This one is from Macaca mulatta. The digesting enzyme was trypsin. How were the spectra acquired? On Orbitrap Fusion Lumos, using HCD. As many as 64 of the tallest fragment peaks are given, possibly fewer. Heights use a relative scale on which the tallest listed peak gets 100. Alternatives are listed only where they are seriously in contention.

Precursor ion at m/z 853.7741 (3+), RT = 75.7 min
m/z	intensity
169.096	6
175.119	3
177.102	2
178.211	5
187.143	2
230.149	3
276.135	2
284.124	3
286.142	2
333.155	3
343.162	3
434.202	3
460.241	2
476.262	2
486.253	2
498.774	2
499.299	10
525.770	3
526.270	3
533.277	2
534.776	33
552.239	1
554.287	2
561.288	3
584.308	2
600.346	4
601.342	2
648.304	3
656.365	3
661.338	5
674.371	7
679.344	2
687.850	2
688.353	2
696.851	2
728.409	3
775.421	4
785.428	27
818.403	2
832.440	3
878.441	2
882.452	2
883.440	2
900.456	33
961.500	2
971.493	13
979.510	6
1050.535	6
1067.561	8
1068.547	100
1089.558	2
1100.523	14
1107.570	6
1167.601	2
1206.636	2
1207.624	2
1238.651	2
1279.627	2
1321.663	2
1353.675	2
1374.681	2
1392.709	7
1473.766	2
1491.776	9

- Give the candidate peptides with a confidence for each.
  TKTETITGFQVDAVPAN[+0.9840]GQTPVQR (prob. 0.99)

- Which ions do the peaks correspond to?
  175.12 is y1, 499.30 is y4, 600.35 is y5, 728.41 is y6, 785.43 is y7, 900.46 is y8, 971.49 is y9, 486.25 is y9++, 1068.55 is y10, 534.78 is y10++, 1167.60 is y11, 584.31 is y11++, 1238.65 is y12, 1353.68 is y13, 1050.54 is y20++, 230.15 is b2, 460.24 is b4, 561.29 is b5, 674.37 is b6, 775.42 is b7, 832.44 is b8, 979.51 is b9, 1107.57 is b10, 554.29 is b10++, 1206.64 is b11, 1321.66 is b12, 661.34 is b12++, 1392.71 is b13, 696.85 is b13++, 1491.78 is b14, 882.45 is y8-H2O, 525.77 is y10-H2O++, 656.37 is b6-H2O, 961.50 is b9-H2O, 1089.56 is b10-H2O, 1374.68 is b13-H2O, 687.85 is b13-H2O++, 1473.77 is b14-H2O, 169.10 is internal PA, 276.14 is internal FQ, 284.12 is internal PAN[+0.9840], 286.14 is internal VDA, 333.16 is internal GFQ, 343.16 is internal QVD, 434.20 is internal TGFQ, 526.27 is y10-H2O++ 13C, 688.35 is b13-H2O++ 13C